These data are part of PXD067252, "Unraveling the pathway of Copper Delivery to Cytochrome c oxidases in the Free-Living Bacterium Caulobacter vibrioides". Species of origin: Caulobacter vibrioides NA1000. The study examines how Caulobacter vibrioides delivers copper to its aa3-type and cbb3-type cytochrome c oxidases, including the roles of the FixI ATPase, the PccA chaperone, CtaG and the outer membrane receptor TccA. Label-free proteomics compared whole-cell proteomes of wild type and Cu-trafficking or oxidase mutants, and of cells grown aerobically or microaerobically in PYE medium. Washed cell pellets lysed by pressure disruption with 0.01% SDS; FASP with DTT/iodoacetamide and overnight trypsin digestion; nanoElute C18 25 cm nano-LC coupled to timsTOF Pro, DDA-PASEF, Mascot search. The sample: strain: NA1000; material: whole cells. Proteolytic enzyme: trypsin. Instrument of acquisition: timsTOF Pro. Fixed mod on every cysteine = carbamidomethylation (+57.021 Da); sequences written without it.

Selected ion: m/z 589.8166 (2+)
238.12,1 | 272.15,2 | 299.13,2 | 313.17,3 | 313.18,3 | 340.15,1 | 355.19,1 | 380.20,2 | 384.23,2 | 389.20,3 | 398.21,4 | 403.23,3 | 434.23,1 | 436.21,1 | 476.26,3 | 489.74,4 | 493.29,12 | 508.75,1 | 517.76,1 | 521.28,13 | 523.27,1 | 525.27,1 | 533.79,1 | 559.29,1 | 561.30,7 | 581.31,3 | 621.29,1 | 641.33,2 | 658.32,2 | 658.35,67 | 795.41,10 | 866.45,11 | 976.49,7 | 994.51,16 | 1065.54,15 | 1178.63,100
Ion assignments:
  403.23 y3 +VER
  561.30 y5 +GT
  658.35 y6 +P
  795.41 y7 +H
  398.21 y7^2
  866.45 y8 +A
  994.51 y9 +Q
  1065.54 y10 +A
  313.18 b3 +LAQ
  384.23 b4 +A
  521.28 b5 +H
  272.15 y5-H2O^2
  641.33 y6-NH3
  389.20 y7-H2O^2
  976.49 y9-H2O
  493.29 a5
  581.31 parent-NH3^2
  1178.63 parent
Interpretation: LAQAHPGTVER (high)
Modified residues: none
Molecular formula: C50H83N17O16
Precursor error: -1.5 ppm
Bonds covered: 7 of 10
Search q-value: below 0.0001
Protein: MmcQ/YjbR family DNA-binding protein (CCNA_03539, A0A0H3CBU8)
Position in protein: 83-93